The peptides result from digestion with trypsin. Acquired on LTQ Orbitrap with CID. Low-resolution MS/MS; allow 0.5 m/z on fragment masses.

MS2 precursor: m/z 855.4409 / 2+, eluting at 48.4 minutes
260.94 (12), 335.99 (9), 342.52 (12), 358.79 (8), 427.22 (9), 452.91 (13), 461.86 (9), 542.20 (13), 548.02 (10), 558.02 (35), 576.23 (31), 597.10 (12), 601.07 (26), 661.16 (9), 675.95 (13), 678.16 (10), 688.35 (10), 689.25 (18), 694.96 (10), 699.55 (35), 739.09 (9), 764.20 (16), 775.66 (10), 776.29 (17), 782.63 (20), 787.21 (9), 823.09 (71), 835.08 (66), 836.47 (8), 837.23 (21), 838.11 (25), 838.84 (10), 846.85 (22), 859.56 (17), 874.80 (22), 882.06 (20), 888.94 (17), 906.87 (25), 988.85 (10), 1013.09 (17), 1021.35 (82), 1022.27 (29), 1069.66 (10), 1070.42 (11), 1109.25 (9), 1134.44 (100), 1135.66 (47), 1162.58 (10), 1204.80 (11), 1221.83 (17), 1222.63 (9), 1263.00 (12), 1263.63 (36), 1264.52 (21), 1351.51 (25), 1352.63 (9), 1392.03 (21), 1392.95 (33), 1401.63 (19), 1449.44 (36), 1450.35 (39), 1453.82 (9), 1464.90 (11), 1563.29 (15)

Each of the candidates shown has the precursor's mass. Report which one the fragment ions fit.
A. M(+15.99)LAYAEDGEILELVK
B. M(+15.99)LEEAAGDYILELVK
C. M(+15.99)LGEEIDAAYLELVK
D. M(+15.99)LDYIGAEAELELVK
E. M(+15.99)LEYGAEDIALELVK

C, sequence M(+15.99)LGEEIDAAYLELVK. Totals of matched b and y ions: 10 for A, 10 for B, 18 for C, 9 for D and 10 for E.

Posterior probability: 99%
Peak assignments:
| m/z | ion |
|---|---|
| 1134.44 | y10 |
| 1021.35 | y9 |
| 835.08 | y7 |
| 1449.44 | y13 |
| 1263.63 | y11 |
| 558.02 | b5-H2O |
| 1392.95 | y12 |
| 576.23 | b5 |
| 1022.27 | y9 iso1 |
| 601.07 | y5 |
| 1351.51 | b12 |
| 1264.52 | y11 iso1 |
| 689.25 | b6 |
| 764.20 | y6 |
| 260.94 | b2 |
| 548.02 | a5 |
| 1109.25 | b10 |
| 1352.63 | b12 iso1 |
| 661.16 | a6 |
| 358.79 | y3 |